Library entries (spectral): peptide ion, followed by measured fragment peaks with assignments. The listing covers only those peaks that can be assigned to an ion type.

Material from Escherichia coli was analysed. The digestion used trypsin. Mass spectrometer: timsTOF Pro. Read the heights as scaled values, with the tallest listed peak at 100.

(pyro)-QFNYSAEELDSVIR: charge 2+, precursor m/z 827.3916
288.2055	21 y2+
373.1490	55 b3+
474.2985	32 y4+
508.2130	41 a4+
536.2075	100 b4+
589.3239	54 y5+
605.2327	17 b5-H2O+
606.2139	40 b5-NH3+
623.2400	31 b5+
676.2681	31 b6-H2O+
702.4022	27 y6+
805.3074	34 b7-H2O+
823.3236	24 b7+
824.3224	24 b7+ M+1
831.4474	52 y7+
952.3595	16 b8+
960.4921	64 y8+
1031.5288	86 y9+
1065.4550	13 b9+
Confidence in the match: 0.99

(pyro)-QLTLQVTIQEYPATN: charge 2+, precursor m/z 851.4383
234.1093	12 y2+
326.1709	15 b3+
371.1927	11 int IQE
384.1888	19 y4-H2O+
402.1953	100 y4+
439.2538	41 b4+
534.2499	21 int IQEY
565.2576	33 y5+
567.3090	54 b5+
666.3752	69 b6+
749.4166	52 b7-H2O+
767.4268	29 b7+
804.3397	15 y7-H2O+
822.3505	15 y7+
862.4971	73 b8-H2O+
1019.4812	32 y9-NH3+
1036.4961	12 y9+
1135.5481	20 y10+
1137.6185	42 b10+
1263.6115	9 y11+
Confidence in the match: 0.99